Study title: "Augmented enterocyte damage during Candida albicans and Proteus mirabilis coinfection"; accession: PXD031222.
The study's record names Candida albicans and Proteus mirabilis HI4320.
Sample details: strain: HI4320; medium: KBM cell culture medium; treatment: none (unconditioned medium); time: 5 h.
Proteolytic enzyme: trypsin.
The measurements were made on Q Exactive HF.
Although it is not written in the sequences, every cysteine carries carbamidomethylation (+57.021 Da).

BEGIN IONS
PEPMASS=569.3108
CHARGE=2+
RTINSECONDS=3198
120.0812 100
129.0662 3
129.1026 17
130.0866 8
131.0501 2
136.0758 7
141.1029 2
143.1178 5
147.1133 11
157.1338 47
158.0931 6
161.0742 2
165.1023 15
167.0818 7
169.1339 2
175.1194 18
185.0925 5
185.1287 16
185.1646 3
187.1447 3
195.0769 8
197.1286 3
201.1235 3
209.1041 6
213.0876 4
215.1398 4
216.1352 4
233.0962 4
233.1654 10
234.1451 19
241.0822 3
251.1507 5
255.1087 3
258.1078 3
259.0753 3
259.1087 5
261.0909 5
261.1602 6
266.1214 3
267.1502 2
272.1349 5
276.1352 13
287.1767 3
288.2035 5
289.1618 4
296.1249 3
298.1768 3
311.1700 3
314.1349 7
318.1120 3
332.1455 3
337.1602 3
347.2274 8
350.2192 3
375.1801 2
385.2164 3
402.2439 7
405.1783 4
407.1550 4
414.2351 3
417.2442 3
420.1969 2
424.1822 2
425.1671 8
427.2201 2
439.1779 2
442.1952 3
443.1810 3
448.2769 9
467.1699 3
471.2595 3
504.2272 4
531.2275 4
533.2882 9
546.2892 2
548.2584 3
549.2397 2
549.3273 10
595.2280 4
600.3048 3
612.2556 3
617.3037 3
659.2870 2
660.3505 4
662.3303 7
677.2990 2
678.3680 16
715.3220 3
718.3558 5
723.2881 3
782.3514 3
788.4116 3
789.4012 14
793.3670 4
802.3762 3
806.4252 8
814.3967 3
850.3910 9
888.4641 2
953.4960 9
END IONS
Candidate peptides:
* ALFQETTLSK, very high, 99%
Molecular formula: C51H84N12O17
Theoretical neutral mass: 1136.6077 Da
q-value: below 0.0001
Protein: Delta-aminolevulinic acid dehydratase (hemB, B4EX90)
Position in protein: 21-30
Measured neutral mass: 1136.607 Da
Order not fixed by the main ion series: A1-L2
Labelled peaks:
y1: 147.1133
y2: 234.1451
y3: 347.2274
y4: 448.2769
y5: 549.3273
y6: 678.3680
y7: 806.4252
y8: 953.4960
b2: 185.1287
y1-H2O: 129.1026
y1-NH3: 130.0866
y2-H2O: 216.1352
y6-H2O: 660.3505
y7-H2O: 788.4116
y7-NH3: 789.4012
a2: 157.1338
int. TL-CO: 187.1447
int. TL-H2O: 197.1286
int. LS: 201.1235
int. TL: 215.1398
int. LF-CO: 233.1654
int. QE: 258.1078
int. LF: 261.1602
int. FQ: 276.1352
int. ETT-H2O: 314.1349
int. ETT: 332.1455
int. FQE: 405.1783
Imm-F: 120.0812